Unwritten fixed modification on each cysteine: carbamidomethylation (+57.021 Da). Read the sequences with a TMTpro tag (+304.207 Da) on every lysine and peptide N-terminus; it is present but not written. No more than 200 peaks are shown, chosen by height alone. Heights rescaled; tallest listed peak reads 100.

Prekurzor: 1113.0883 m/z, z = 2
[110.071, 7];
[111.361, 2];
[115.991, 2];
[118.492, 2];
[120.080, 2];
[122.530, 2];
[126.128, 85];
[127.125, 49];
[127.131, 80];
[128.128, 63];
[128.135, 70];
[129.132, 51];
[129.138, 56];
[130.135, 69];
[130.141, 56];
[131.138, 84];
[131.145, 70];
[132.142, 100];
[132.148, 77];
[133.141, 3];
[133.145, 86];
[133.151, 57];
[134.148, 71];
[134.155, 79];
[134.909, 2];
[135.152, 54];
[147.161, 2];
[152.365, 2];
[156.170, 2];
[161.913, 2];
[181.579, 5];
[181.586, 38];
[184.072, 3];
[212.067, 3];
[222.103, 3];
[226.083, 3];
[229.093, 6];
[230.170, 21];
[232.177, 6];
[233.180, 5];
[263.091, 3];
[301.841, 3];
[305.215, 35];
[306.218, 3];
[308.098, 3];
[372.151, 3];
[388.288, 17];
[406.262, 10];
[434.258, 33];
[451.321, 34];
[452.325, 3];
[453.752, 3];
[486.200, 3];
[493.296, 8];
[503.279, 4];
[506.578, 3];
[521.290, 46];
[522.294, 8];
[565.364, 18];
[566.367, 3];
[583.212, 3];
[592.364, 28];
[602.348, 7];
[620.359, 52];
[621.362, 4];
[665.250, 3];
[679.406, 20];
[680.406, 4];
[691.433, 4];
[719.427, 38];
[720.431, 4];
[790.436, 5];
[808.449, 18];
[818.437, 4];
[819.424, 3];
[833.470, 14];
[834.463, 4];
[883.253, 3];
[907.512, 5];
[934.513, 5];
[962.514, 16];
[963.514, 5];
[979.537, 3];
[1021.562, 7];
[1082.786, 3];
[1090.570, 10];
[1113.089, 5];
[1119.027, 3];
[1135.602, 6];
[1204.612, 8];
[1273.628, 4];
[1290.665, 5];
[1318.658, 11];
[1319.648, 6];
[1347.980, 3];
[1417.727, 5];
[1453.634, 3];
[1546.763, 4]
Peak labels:
* 132.142 = reporter ion
* 133.145 = reporter ion
* 126.128 = reporter ion
* 131.138 = reporter ion
* 127.131 = reporter ion
* 134.155 = reporter ion
* 132.148 = reporter ion
* 134.148 = reporter ion
* 131.145 = reporter ion
* 128.135 = reporter ion
* 130.135 = reporter ion
* 128.128 = reporter ion
* 133.151 = reporter ion
* 129.138 = reporter ion
* 130.141 = reporter ion
* 135.152 = reporter ion
* 620.359 = b3
* 129.132 = reporter ion
* 127.125 = reporter ion
* 521.290 = b2
* 719.427 = b4
* 305.215 = whole tag
* 451.321 = y1
* 434.258 = b1
* 592.364 = a3
* 679.406 = y3
* 565.364 = y2
* 808.449 = y4
* 962.514 = b6
* 833.470 = b5
* 1318.658 = b9
* 1090.570 = b7
* 406.262 = a1
* 1204.612 = b8
* 493.296 = a2
* 522.294 = b2 M+1
* 602.348 = b3-18
* 1021.562 = y6
* 229.093 = internal NN
* 1135.602 = y7
* 963.514 = b6 M+1
* 907.512 = y5
* 1417.727 = b10
* 1113.089 = parent^2
* 934.513 = a6
* 1290.665 = a9
* 790.436 = y4-18
* 503.279 = b2-18
* 621.362 = b3 M+1
* 720.431 = b4 M+1
* 680.406 = y3 M+1
* 1546.763 = b11
* 691.433 = a4
* 566.367 = y2 M+1
* 372.151 = internal NEQ
* 452.325 = y1 M+1
* 306.218 = whole tag M+1
* 133.141 = reporter ion
Best hit: ESVVNEQNNVENNK (confidence 0.99)
Formula: C80[13C]14H155N23[15N]4O34
Calculated mass: 2224.1581 Da
Matched intensity: 90%
Protein: Uncharacterized protein (PF3D7_1117900, Q8III9)
Organism: Plasmodium falciparum
Order not shown by the fragments: none

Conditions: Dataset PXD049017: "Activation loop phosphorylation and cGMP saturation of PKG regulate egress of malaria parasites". Sample origin: Plasmodium falciparum 3D7. The study examines how stimulation loop phosphorylation (T695) and cGMP binding regulate the Plasmodium falciparum cGMP-dependent protein kinase PKG during egress. Schizonts from a PKG-GFP control line and rapamycin-treated T695A and T695E mutant lines were synchronised with compound 2, released for 15 minutes, and profiled by TMTpro 18-plex phosphoproteomics. All conditions are mixed in each run. The sample: strain: 3D7; material: schizonts; treatment: compound 2 for 2 h then washout for 15 min; extract: phosphopeptides (SMOAC TiO2 and Fe-NTA), high pH reversed-phase fraction; tmt mix: PKG-GFP control, pkg T695A and pkg T695E lines (rapamycin treated), 3 biological x 2 technical replicates; fraction: 4. Protease used: trypsin. Mass spectrometer Orbitrap Eclipse, fragmentation HCD.